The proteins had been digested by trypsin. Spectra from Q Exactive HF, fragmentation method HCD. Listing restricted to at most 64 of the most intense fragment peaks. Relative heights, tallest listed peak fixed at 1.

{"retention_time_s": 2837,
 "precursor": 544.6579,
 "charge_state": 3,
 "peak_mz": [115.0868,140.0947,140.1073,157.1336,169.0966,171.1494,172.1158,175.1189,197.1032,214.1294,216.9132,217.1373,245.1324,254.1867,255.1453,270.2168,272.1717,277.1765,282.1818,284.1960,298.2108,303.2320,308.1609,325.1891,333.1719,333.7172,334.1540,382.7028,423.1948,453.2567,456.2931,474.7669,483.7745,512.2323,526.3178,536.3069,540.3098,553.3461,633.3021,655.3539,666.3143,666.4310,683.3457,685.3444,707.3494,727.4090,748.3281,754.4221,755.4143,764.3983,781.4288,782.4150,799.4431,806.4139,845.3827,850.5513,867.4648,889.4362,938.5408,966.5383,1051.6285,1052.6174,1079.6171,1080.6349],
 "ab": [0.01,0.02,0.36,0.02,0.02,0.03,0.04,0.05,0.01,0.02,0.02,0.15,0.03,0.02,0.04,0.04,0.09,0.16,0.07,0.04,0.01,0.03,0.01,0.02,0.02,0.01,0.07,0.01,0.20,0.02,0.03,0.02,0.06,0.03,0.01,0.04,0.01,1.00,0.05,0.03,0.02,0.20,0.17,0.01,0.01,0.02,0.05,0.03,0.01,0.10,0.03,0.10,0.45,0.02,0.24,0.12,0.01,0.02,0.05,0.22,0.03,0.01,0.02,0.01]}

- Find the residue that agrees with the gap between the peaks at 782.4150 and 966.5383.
  Measured gap 184.1233 versus residue mass 184.1212: a match to lysine (K) with propionylation.

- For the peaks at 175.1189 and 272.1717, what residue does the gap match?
  Delta = 97.0528; match: proline (P) (residue mass 97.0528).

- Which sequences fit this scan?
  {"GRPAATEVK[Propionyl]IPK[Propionyl]PR": "probable"}

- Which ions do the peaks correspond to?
  y4 553.3461, b9 966.5383, y5 666.4310, b7 683.3457, y4 2+ 277.1765, y6 850.5513, b8 782.4150, b8-H2O 764.3983, y2 272.1717, int PK[Propionyl] 282.1818, b9 2+ 483.7745, a9 938.5408, y1 175.1189, int K[Propionyl]I-CO 270.2168, int VK[Propionyl] 284.1960, y2-NH3 255.1453, a7 655.3539, a8 754.4221, a10 1051.6285, y3 456.2931, b5 453.2567, b10 1079.6171, b2 214.1294, b9-H2O 2+ 474.7669, int PK[Propionyl]-CO 254.1867, int PA 169.0966, b7-H2O 2+ 333.1719, b7-NH3 666.3143, b10 2+ 540.3098, y5 2+ 333.7172, b8-H2O 2+ 382.7028, b2-NH3 197.1032, int K[Propionyl]I 298.2108

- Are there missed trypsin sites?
  Count: 0.

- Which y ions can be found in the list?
  y1, y2, y3, y4, y5 and y6.

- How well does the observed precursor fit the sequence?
  Calc. m/z 544.6579, error 0.0 ppm.